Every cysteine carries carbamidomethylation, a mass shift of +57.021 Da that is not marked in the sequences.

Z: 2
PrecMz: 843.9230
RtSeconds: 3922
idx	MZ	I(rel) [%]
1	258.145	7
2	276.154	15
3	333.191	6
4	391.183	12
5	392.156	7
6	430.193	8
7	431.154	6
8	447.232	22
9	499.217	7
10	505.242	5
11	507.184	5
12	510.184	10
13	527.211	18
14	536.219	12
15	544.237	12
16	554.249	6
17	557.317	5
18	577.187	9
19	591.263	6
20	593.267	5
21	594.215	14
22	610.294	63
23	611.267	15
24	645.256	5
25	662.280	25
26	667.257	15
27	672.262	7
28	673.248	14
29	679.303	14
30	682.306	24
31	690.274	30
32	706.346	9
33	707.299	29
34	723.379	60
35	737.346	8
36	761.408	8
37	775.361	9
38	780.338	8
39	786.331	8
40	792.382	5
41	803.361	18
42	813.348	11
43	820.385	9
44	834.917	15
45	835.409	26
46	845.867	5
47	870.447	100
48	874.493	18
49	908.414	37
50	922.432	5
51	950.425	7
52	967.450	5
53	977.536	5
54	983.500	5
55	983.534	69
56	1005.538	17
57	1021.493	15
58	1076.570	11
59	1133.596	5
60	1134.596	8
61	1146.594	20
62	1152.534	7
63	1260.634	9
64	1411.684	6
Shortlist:
1. RPFGVGFLMAGYDEK [firm, 99%]
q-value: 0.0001; Observed mass: 1685.831 Da; Residues the ladder does not order: R1-V5, G6-F7, E14-K15
Peak assignments: 276.154 (y2); 391.183 (y3); 554.249 (y4); 611.267 (y5); 682.306 (y6); 813.348 (y7); 557.317 (b5); 761.408 (b7); 874.493 (b8); 1005.538 (b9); 1076.570 (b10); 1133.596 (b11); 1411.684 (b13); 706.346 (b13²⁺); 258.145 (y2-H2O); 908.414 (y8-H2O); 977.536 (a9); 834.917 (precursor-H2O²⁺); 835.409 (precursor-NH3²⁺)
Apparently also in the isolation window: MFEQMIGNAEEFNK (2+, m/z 844.38): 536.219 (b4); 667.257 (b5); 737.346 (y6); 780.338 (b6); 1021.493 (y9); 1152.534 (y10)

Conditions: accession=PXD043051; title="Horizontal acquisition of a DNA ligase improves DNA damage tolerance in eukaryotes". This one is from Adineta vaga. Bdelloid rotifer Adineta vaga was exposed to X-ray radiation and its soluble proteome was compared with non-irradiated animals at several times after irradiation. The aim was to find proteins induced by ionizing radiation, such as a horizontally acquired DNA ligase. Proteolysis was carried out with trypsin. Tandem mass spectra were obtained on timsTOF Pro.